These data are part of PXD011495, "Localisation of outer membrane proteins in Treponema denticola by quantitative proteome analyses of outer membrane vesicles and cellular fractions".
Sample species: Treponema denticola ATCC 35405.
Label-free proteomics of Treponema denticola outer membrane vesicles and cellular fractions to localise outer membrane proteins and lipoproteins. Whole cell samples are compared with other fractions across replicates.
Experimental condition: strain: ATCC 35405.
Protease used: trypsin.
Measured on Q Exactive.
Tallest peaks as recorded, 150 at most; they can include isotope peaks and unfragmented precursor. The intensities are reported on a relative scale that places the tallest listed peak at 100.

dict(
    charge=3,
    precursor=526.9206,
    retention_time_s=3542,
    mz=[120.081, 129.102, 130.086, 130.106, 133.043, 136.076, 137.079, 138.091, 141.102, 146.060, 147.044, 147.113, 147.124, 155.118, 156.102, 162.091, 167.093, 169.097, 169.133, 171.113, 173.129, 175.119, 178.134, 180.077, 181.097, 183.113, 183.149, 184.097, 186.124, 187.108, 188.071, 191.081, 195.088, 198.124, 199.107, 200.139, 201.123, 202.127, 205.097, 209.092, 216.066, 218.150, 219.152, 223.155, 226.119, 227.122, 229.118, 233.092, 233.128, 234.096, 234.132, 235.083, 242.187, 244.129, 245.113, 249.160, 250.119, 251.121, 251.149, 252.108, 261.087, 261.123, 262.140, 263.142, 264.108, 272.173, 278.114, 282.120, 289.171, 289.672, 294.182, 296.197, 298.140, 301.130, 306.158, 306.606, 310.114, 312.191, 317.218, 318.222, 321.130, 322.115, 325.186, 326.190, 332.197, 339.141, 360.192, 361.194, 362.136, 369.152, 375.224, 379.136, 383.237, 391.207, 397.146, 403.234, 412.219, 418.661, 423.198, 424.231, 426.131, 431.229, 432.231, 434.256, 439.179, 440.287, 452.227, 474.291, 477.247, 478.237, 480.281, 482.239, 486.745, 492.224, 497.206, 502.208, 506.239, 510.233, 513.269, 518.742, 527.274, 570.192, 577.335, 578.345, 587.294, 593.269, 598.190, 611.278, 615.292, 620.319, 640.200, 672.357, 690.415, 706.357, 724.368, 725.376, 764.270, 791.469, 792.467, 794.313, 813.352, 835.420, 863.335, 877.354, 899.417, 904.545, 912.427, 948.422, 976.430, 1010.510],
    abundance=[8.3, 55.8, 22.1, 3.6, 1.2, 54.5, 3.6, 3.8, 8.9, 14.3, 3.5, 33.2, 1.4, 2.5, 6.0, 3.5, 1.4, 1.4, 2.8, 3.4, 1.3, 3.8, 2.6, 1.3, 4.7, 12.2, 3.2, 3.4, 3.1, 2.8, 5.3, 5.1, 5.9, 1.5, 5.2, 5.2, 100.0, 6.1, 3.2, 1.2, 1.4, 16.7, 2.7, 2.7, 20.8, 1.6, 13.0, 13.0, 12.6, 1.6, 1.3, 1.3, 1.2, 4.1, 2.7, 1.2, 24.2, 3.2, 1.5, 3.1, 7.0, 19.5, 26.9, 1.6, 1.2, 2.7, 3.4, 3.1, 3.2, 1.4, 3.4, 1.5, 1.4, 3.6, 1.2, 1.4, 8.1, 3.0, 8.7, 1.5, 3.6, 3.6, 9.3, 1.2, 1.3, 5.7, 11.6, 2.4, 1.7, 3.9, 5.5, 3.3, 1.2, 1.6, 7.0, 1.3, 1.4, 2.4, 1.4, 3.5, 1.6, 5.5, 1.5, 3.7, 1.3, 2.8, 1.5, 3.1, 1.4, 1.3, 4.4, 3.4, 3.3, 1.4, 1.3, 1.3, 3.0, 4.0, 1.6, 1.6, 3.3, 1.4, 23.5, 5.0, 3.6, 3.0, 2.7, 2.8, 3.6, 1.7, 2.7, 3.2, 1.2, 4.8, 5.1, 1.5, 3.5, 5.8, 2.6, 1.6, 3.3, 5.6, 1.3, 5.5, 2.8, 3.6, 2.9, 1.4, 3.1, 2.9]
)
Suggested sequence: DLLSNHYM(+15.99)DVIDK, probability 99%
Mods: oxidation on M8
Theoretical neutral mass: 1577.7396 Da
Bond coverage: 7 of 12
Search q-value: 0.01
Precursor neutral mass: 1577.740 Da
Interpreted peaks:
  129.102 y1-H2O
  130.086 y1-NH3
  130.106 y1-H2O isotope
  136.076 immonium Y
  137.079 immonium Y isotope
  147.113 y1
  201.123 a2
  202.127 a2 isotope
  229.118 b2
  244.129 y2-H2O
  245.113 y2-NH3
  262.140 y2
  263.142 y2 isotope
  321.130 internal SNH-H2O
  339.141 internal SNH
  362.136 internal M(+15.99)DV
  375.224 y3
  426.131 internal YM(+15.99)D
  452.227 internal LSNH
  474.291 y4
  486.745 y8-CH4SO 2+
  502.208 internal SNHY
  510.233 y8-NH3 2+
  518.742 y8 2+
  672.357 y6-CH4SO
  835.420 y7-CH4SO
  899.417 y7